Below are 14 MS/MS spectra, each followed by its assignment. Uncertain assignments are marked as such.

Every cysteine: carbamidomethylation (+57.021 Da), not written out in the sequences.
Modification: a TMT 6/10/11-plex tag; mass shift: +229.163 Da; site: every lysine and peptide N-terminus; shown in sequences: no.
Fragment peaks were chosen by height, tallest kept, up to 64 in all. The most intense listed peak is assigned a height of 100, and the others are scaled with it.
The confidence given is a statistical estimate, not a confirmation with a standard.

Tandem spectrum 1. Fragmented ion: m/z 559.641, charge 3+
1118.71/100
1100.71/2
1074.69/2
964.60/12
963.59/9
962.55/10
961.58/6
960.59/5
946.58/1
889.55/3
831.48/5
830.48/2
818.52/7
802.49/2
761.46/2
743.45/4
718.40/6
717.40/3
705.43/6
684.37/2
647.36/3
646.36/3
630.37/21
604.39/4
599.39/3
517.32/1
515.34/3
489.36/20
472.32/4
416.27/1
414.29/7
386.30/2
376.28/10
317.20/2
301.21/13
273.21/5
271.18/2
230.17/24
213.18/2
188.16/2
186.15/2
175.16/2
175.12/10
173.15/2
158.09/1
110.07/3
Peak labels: [(230.17, "whole tag"), (175.12, "y1"), (599.39, "y5"), (110.07, "Imm-H"), (684.37, "b4"), (158.09, "y1-NH3")]
Sequences that fit:
- WGPNHAADPIITR | 75%
Precursor neutral mass: 1675.901 Da

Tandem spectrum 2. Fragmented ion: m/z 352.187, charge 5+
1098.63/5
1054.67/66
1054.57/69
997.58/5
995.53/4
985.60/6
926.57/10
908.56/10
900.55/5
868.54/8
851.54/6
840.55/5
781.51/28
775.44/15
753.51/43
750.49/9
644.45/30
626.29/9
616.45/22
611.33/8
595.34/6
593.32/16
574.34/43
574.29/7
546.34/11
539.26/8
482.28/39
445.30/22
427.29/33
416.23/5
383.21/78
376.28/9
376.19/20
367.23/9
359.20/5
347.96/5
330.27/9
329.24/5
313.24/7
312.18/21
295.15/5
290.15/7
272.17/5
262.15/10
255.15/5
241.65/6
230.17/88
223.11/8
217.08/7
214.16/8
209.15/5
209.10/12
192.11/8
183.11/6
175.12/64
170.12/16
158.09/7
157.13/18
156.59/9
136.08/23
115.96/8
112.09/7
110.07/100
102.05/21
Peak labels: [(110.07, "Imm-H"), (230.17, "whole tag"), (175.12, "y1"), (367.23, "b1"), (158.09, "y1-NH3"), (574.29, "y5"), (112.09, "Imm-R-NH3"), (595.34, "b3"), (359.20, "y3"), (255.15, "y2-NH3"), (272.17, "y2")]
Sequences that fit:
- HLDAHTAAHSQSPR | 90%
Molecular formula: C71[13C]4H118N25[15N]O23 | From protein: Isoform 8 of SUN domain-containing protein 1 (SUN1, O94901-9) | Protein's organism: Homo sapiens | Precursor neutral mass: 1755.899 Da

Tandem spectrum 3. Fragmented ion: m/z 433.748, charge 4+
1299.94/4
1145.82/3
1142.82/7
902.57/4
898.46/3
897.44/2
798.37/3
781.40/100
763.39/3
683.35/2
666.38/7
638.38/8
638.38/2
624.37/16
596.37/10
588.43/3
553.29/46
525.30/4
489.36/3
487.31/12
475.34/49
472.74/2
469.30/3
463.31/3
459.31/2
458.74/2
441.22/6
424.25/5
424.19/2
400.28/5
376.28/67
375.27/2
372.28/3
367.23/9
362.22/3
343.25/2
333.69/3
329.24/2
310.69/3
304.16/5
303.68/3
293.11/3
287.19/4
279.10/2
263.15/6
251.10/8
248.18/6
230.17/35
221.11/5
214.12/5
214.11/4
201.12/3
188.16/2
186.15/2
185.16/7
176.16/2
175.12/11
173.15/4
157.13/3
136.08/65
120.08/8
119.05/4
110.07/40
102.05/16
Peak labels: [(781.40, "b5"), (376.28, "y1"), (136.08, "Imm-Y"), (475.34, "y2"), (553.29, "b3"), (110.07, "Imm-H"), (230.17, "whole tag"), (102.05, "Imm-E"), (367.23, "b1"), (638.38, "a4"), (251.10, "internal DY-CO"), (666.38, "b4"), (424.25, "b2"), (525.30, "a3"), (588.43, "y3"), (333.69, "b4++"), (293.11, "internal YE"), (763.39, "b5-H2O"), (472.74, "b6++"), (279.10, "internal DY")]
Sequences that fit:
- HGEIDYEAIVK | 99%
Molecular formula: C73[13C]8H128N16[15N]2O23 | From protein: 26S proteasome regulatory subunit 10B (PSMC6, P62333) | Protein's organism: Homo sapiens | Precursor neutral mass: 1730.963 Da

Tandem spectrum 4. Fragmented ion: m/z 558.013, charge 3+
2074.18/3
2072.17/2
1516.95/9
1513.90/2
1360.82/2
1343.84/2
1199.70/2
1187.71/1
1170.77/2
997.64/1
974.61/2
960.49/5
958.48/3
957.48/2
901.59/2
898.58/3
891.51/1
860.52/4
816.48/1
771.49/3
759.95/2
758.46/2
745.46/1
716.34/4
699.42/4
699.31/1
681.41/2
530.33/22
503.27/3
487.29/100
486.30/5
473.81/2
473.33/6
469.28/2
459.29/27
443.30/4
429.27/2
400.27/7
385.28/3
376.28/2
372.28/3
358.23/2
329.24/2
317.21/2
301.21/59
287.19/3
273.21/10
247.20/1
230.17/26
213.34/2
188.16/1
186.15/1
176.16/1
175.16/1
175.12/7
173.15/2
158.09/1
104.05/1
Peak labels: [(230.17, "whole tag"), (473.33, "y2"), (860.52, "b4"), (699.42, "y4"), (503.27, "b3"), (1199.70, "b7"), (376.28, "y1"), (681.41, "y4-H2O"), (317.21, "b1")]
Sequences that fit:
- SADKIPEPK | 90%
Molecular formula: C67[13C]12H133N14[15N]3O21 | From protein: Protein PRRC2C (PRRC2C, Q9Y520) | Protein's organism: Homo sapiens | Precursor neutral mass: 1671.017 Da

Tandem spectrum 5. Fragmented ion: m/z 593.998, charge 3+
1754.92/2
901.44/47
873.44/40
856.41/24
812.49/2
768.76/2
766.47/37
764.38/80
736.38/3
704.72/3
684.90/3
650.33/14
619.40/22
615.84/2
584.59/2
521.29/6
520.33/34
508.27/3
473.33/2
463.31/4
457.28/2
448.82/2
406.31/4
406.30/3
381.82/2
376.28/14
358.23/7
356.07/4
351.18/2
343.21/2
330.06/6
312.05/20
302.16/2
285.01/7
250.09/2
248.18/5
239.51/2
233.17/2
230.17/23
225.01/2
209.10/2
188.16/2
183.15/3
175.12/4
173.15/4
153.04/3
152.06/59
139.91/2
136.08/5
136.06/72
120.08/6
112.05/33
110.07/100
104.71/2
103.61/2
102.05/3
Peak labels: [(110.07, "Imm-H"), (764.38, "b4"), (901.44, "b5"), (873.44, "a5"), (766.47, "y5"), (520.33, "y3"), (230.17, "whole tag"), (619.40, "y4"), (376.28, "y1"), (650.33, "b3"), (358.23, "b1"), (521.29, "b2"), (120.08, "Imm-F"), (136.08, "Imm-Y"), (463.31, "y2"), (736.38, "a4"), (102.05, "Imm-E")]
Sequences that fit:
- QYENHIFVGSK | 99%
Molecular formula: C76[13C]8H128N18[15N]2O22 | From protein: Large ribosomal subunit protein mL65 (MRPS30, Q9NP92) | Protein's organism: Homo sapiens | Precursor neutral mass: 1778.972 Da

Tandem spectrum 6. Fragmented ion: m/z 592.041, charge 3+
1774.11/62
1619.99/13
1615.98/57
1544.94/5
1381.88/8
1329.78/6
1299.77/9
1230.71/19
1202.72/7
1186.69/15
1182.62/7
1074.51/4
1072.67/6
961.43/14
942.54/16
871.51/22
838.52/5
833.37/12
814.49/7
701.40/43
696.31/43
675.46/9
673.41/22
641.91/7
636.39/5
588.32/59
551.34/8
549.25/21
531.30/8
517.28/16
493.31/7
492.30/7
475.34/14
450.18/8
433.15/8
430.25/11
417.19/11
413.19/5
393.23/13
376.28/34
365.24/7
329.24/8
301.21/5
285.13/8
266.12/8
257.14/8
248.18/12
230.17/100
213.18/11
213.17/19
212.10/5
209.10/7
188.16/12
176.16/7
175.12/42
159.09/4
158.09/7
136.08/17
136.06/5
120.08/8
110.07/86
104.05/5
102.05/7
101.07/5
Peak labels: [(230.17, "whole tag"), (1774.11, "parent"), (376.28, "y1"), (136.08, "Imm-Y"), (1186.69, "b6"), (475.34, "y2"), (393.23, "b1"), (675.46, "y4"), (1299.77, "b7"), (1381.88, "y8"), (551.34, "a3"), (492.30, "b2"), (365.24, "a1"), (641.91, "y7++"), (838.52, "y5")]
Sequences that fit:
- YVSKYSLVK | 90%
Molecular formula: C76[13C]12H143N14[15N]3O20 | From protein: Protein S100-A16 (S100A16, Q96FQ6) | Protein's organism: Homo sapiens | Precursor neutral mass: 1773.101 Da

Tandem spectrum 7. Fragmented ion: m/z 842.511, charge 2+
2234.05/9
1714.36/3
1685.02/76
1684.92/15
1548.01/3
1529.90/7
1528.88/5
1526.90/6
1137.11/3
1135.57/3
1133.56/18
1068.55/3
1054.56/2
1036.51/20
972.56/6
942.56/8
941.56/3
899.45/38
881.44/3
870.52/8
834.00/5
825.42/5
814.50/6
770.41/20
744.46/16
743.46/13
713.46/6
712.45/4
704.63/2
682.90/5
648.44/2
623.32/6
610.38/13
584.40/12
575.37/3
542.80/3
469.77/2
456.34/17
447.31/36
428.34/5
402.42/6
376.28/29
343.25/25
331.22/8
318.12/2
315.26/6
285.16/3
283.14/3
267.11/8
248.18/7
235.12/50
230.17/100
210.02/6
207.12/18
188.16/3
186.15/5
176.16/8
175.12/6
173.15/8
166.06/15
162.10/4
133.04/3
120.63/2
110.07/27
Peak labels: [(230.17, "whole tag"), (447.31, "y2"), (376.28, "y1"), (343.25, "b1"), (456.34, "b2"), (743.46, "y5"), (584.40, "b3"), (870.52, "b6"), (814.50, "y6"), (315.26, "a1"), (972.56, "y8"), (428.34, "a2"), (834.00, "parent-NH3++"), (712.45, "b4"), (941.56, "b7"), (575.37, "y3")]
Sequences that fit:
- LLQQGTAPAQAK | 99%
Molecular formula: C69[13C]8H132N18[15N]2O21 | From protein: Transcriptional repressor p66-alpha (GATAD2A, Q86YP4) | Protein's organism: Homo sapiens | Precursor neutral mass: 1683.007 Da

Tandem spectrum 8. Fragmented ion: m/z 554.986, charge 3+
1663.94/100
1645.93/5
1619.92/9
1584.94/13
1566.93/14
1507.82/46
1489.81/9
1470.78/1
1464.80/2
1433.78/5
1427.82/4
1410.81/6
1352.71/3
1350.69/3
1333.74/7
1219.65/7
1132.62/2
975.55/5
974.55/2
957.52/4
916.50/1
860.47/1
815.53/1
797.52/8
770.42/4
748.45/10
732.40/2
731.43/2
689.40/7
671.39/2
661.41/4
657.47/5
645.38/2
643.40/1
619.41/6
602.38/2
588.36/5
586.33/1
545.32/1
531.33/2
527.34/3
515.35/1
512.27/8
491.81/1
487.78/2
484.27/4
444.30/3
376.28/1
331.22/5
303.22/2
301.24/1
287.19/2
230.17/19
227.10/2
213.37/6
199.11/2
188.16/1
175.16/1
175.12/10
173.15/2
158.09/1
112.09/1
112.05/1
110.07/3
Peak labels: [(230.17, "whole tag"), (748.45, "y4"), (175.12, "y1"), (689.40, "b5"), (1219.65, "y9"), (619.41, "y3"), (331.22, "b1"), (588.36, "b4"), (957.52, "y6-NH3"), (661.41, "a5"), (444.30, "b2"), (303.22, "a1"), (531.33, "b3"), (731.43, "y4-NH3"), (487.78, "y6++"), (974.55, "y6"), (671.39, "b5-H2O"), (1132.62, "y8"), (602.38, "y3-NH3"), (112.09, "Imm-R-NH3"), (158.09, "y1-NH3"), (515.35, "y2-NH3"), (860.47, "y5-NH3")]
Sequences that fit:
- TLSGTPEESKR | 99%
Molecular formula: C65[13C]8H125N17[15N]2O24 | From protein: Isoform 4 of Collagen alpha-3(VI) chain (COL6A3, P12111-4) | Protein's organism: Homo sapiens | Precursor neutral mass: 1661.936 Da

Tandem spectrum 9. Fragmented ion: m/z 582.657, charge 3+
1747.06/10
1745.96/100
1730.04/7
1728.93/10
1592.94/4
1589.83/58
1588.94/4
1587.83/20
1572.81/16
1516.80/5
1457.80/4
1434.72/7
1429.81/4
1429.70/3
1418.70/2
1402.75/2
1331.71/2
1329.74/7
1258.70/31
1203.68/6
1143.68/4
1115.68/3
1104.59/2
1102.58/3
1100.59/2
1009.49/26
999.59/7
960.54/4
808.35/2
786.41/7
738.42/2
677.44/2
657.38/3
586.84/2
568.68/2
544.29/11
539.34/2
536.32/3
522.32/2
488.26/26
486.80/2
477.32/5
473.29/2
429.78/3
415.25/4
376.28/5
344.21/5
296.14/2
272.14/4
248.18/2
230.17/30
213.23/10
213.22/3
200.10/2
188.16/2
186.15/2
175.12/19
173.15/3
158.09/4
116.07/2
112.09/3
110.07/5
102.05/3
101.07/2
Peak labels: [(1745.96, "parent"), (1258.70, "b7"), (230.17, "whole tag"), (488.26, "y4"), (175.12, "y1"), (544.29, "b3"), (786.41, "b5"), (1329.74, "b8"), (344.21, "b1"), (960.54, "y6"), (1457.80, "b9"), (272.14, "y2-NH3"), (1429.81, "a9"), (1143.68, "b6"), (415.25, "b2"), (158.09, "y1-NH3"), (112.09, "Imm-R-NH3"), (102.05, "Imm-E"), (657.38, "b4"), (1115.68, "a6"), (1331.71, "y9"), (1402.75, "y10"), (101.07, "Imm-Q")]
Sequences that fit:
- NAELEKDAQNR | 99%
Molecular formula: C67[13C]8H126N20[15N]2O25 | From protein: Transcriptional regulator QRICH1 (QRICH1, Q2TAL8) | Protein's organism: Homo sapiens | Precursor neutral mass: 1744.949 Da

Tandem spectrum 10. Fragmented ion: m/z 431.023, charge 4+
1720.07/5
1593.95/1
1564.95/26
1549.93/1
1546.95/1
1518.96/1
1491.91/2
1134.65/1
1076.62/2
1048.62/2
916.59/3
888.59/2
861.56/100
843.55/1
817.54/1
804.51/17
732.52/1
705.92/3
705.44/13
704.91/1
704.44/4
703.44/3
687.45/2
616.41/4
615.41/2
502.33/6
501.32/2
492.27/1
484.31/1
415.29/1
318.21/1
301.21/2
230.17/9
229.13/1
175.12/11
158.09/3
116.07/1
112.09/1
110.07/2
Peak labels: [(175.12, "y1"), (230.17, "whole tag"), (916.59, "b4"), (158.09, "y1-NH3"), (1076.62, "b5"), (1048.62, "a5"), (888.59, "a4"), (112.09, "Imm-R-NH3"), (1518.96, "a7"), (1546.95, "b7"), (1134.65, "y7")]
Sequences that fit:
- KLSECLKR | 90%
Molecular formula: C67[13C]12H140N17[15N]3O19S | From protein: Apoptosis regulator BAX (BAX, Q07812) | Protein's organism: Homo sapiens | Precursor neutral mass: 1720.063 Da

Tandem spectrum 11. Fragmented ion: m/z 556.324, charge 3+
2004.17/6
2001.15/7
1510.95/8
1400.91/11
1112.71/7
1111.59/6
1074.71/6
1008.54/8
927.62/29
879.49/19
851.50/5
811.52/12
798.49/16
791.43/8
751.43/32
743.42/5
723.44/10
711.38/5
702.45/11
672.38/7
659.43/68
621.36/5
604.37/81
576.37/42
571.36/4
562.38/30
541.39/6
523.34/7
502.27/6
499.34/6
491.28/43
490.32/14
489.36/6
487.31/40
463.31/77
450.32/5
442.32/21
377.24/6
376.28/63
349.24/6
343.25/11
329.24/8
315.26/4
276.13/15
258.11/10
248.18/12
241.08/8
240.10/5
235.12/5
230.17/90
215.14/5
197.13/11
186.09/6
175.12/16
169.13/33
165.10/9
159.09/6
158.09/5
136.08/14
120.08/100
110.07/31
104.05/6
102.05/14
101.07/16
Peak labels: [(120.08, "Imm-F"), (230.17, "whole tag"), (604.37, "b4"), (463.31, "y2"), (659.43, "y4"), (376.28, "y1"), (491.28, "b3"), (576.37, "a4"), (169.13, "internal PV-CO"), (751.43, "b5"), (562.38, "y3"), (879.49, "b6"), (101.07, "Imm-Q"), (276.13, "internal FQ"), (102.05, "Imm-E"), (197.13, "internal PV"), (723.44, "a5"), (258.11, "internal QE"), (1008.54, "b7"), (377.24, "b1"), (349.24, "a1"), (851.50, "a6"), (240.10, "internal QE-H2O")]
Sequences that fit:
- FGGIFQEPVSK | 99%
Molecular formula: C73[13C]8H125N15[15N]2O20 | From protein: Very large A-kinase anchor protein (CRYBG3, Q68DQ2) | Protein's organism: Homo sapiens | Precursor neutral mass: 1665.950 Da

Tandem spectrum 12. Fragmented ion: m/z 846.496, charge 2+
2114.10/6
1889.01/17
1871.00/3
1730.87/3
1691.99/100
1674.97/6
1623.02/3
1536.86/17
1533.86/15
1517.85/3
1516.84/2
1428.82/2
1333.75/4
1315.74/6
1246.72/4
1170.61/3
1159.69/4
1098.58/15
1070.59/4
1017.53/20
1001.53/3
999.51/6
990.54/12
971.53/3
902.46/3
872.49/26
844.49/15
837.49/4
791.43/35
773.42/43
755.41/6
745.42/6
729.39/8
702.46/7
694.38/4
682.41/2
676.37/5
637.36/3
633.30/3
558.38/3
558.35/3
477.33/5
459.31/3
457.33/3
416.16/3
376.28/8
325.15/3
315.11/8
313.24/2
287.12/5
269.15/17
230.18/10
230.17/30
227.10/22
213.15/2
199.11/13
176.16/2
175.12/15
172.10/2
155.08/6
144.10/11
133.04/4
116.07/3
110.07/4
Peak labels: [(1691.99, "parent"), (230.17, "whole tag"), (175.12, "y1"), (990.54, "y9"), (702.46, "b2"), (1315.74, "b8-H2O"), (837.49, "parent-H2O++"), (1333.75, "b8"), (1159.69, "b6"), (1246.72, "b7"), (1428.82, "b9-H2O")]
Sequences that fit:
- KDWSALSSLAR | 90%
Molecular formula: C70[13C]8H128N18[15N]2O21 | From protein: Ladinin-1 (LAD1, O00515) | Protein's organism: Homo sapiens | Precursor neutral mass: 1690.977 Da

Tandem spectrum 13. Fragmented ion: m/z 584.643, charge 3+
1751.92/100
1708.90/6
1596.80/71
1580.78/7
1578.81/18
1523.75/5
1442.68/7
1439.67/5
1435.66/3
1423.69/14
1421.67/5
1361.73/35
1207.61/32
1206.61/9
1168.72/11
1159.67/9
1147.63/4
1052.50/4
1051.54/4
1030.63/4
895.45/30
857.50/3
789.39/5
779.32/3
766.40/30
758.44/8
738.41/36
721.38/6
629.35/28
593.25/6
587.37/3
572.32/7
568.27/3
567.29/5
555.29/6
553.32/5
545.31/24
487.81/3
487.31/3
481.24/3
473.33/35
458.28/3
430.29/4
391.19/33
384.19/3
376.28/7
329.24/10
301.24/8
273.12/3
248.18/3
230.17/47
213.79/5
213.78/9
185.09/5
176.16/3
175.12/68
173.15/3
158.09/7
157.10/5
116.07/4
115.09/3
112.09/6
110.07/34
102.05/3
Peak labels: [(1751.92, "parent"), (175.12, "y1"), (230.17, "whole tag"), (1361.73, "b9"), (391.19, "y3"), (1207.61, "y9"), (545.31, "b3"), (1423.69, "y11"), (329.24, "b1"), (1159.67, "b7"), (301.24, "a1"), (158.09, "y1-NH3"), (112.09, "Imm-R-NH3"), (593.25, "y5"), (1030.63, "b6"), (430.29, "b2"), (102.05, "Imm-E"), (273.12, "y2-NH3"), (779.32, "y7"), (487.81, "b5++ isotope"), (487.31, "b5++")]
Sequences that fit:
- VTDAKGESDTDR | 99%
Molecular formula: C66[13C]8H124N18[15N]2O28 | From protein: Dyslexia-associated protein KIAA0319-like protein (KIAA0319L, Q8IZA0) | Protein's organism: Homo sapiens | Precursor neutral mass: 1750.907 Da

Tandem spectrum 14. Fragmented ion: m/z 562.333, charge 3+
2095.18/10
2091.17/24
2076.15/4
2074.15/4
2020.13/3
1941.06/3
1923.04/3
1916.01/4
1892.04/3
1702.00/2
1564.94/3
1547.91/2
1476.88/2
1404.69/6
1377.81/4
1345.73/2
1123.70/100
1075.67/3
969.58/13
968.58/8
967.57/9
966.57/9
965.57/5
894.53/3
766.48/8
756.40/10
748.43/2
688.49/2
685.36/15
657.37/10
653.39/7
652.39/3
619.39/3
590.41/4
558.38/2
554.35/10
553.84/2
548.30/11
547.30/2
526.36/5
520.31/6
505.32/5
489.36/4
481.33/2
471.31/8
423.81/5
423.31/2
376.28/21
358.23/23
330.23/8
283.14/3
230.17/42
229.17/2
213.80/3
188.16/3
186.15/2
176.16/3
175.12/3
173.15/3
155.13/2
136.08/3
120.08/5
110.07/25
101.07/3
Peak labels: [(230.17, "whole tag"), (358.23, "b1"), (376.28, "y1"), (554.35, "b3"), (330.23, "a1"), (526.36, "a3"), (489.36, "y2"), (590.41, "y3"), (101.07, "Imm-Q")]
Sequences that fit:
- QPVPGQQMTLK | 90%
Molecular formula: C69[13C]8H131N17[15N]2O20S | From protein: Complement C3 (C3, P01024) | Protein's organism: Homo sapiens | Precursor neutral mass: 1683.977 Da

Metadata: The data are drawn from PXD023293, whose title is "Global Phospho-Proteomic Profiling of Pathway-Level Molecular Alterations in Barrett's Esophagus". The sample under study is from Homo sapiens. Digestion enzyme: trypsin. The mass spectrometer was Q Exactive HF-X. Processing: isotope clusters collapsed and converted to charge 1; other peaks left as measured.